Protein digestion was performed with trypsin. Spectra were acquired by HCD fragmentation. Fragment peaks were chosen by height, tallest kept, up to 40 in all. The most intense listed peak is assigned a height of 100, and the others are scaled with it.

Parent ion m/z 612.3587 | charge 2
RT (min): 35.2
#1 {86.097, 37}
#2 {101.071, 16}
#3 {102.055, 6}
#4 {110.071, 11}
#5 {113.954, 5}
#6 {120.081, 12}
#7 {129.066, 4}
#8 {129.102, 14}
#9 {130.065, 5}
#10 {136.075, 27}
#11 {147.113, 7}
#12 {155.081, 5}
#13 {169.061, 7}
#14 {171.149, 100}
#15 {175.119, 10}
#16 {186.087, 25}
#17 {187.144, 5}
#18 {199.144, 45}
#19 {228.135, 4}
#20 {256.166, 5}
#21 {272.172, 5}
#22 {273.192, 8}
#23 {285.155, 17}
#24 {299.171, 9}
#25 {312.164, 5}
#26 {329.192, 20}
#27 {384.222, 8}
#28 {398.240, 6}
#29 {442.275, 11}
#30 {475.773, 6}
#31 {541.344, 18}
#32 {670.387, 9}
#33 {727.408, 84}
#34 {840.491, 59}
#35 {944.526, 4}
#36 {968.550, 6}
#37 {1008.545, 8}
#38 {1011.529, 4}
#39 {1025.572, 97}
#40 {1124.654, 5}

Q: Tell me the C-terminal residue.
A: Arginine (R).

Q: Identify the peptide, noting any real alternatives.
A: VVGQLGQ[Deamidated]VLGPR - 0.99

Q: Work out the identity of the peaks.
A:
mz,ion
86.097,L/I immonium
101.071,Q immonium
155.081,int GP
171.149,a2
175.119,y1
186.087,int GQ
199.144,b2
256.166,b3
272.172,y2
285.155,int VGQ
299.171,int GQL
312.164,y3-NH3
329.192,y3
384.222,b4
398.240,int VGQL
442.275,y4
541.344,y5
670.387,y6
727.408,y7
840.491,y8
968.550,y9
1008.545,y10-NH3
1025.572,y10

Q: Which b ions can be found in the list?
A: b2, b3 and b4.

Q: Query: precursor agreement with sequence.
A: The deviation from the calculated m/z of 612.3590 is -0.4 ppm.

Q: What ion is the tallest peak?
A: m/z 171.149 = a2; the first 2 residues (VV), charge 1+, minus CO.

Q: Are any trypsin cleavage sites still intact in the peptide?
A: No site was missed.